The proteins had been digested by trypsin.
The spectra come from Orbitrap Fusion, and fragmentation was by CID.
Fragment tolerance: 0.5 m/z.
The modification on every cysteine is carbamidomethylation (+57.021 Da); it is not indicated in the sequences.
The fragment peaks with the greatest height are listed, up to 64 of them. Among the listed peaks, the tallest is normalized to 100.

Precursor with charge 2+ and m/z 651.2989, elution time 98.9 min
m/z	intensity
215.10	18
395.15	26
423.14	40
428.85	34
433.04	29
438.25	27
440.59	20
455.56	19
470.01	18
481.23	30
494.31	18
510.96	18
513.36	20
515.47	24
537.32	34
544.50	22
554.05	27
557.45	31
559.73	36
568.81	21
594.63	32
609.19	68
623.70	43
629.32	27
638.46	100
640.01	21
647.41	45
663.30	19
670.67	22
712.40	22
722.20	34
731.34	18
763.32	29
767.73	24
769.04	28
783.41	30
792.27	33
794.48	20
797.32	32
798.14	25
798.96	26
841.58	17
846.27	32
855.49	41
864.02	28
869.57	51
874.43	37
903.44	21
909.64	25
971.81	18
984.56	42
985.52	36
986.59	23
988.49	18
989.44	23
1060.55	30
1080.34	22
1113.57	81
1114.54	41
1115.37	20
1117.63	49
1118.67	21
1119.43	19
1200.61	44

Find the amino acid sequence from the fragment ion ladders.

Charge 2+ and m/z 651.2989 put the neutral mass of the precursor at 1300.583 Da.

y ladder, read from the C-terminal end, beginning with water plus a proton (19.018):
y(n) 423.14: +404.12 = a gap (residues unknown)
y(n) 494.31: +71.17 = A
y(n) 609.19: +114.88 = D
y(n) 722.20: +113.01 = L/I
y(n) 869.57: +147.37 = F
y(n) 984.56: +114.99 = D
y(n) 1113.57: +129.01 = E
y(n) 1200.61: +87.04 = S
Last y ion to MH+: 100.98 = T

These singly charged ions give only part of the sequence: TSEDFLDA<404.12>. L stands for leucine or isoleucine, which have the same mass.

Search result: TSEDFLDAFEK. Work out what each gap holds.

404.12 = FEK (calculated 404.206)
Its calculated mass is 1300.582 Da, and the precursor gives 1300.583.

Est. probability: 0.99
Matched peaks:
mz,ion
1113.57,y9
609.19,y5
869.57,y7
1200.61,y10
984.56,y8
1114.54,y9 M+1
423.14,y3
722.20,y6
557.45,y9²⁺
433.04,b4
494.31,y4